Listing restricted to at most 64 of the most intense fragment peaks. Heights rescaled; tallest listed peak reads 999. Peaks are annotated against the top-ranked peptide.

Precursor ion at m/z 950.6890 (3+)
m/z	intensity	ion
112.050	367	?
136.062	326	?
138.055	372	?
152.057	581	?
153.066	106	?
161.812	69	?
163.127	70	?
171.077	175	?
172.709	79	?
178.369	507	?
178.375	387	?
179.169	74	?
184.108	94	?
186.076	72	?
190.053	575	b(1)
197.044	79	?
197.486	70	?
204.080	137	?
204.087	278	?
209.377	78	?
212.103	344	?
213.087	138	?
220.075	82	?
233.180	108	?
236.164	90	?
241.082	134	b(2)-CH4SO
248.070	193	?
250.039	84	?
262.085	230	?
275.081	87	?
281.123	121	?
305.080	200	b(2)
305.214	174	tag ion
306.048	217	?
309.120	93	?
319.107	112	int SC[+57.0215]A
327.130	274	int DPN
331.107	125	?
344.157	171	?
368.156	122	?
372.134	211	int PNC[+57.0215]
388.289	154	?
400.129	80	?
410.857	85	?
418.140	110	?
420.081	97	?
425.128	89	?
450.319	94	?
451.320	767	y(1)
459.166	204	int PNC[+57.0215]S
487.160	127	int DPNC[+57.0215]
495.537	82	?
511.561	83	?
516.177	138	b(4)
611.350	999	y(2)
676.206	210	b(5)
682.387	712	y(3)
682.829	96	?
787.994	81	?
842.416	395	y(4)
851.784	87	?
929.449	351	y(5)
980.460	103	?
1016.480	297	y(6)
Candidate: [+42.0106]-M[+15.9949]DPNC[+57.0215]SC[+57.0215]STGGSC[+57.0215]TC[+57.0215]TSSC[+57.0215]AC[+57.0215]K[+304.2071]
How sure: 90%
PTMs: acetylation on the N-terminus, oxidation on M1, carbamidomethylation on C5, carbamidomethylation on C7, carbamidomethylation on C13, carbamidomethylation on C15, carbamidomethylation on C19, carbamidomethylation on C21 and a TMTpro tag on K22 | Molecular formula: C98[13C]7H173N31[15N]2O45S7 | Calculated monoisotopic mass: 2849.0484 Da | Mass error: -1.1 ppm | Backbone bonds with an ion: 10 of 21 | Protein: Metallothionein-1 (Mt1, P02802) | Species: Mus musculus

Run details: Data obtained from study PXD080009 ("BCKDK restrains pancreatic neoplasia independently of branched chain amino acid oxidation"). The sample comes from Mus musculus. The sample: material: pancreas tissue; extract: phosphopeptide enrichment (Fe-NTA). Peptides were produced with trypsin as the protease. Setup: Orbitrap Fusion Lumos, HCD.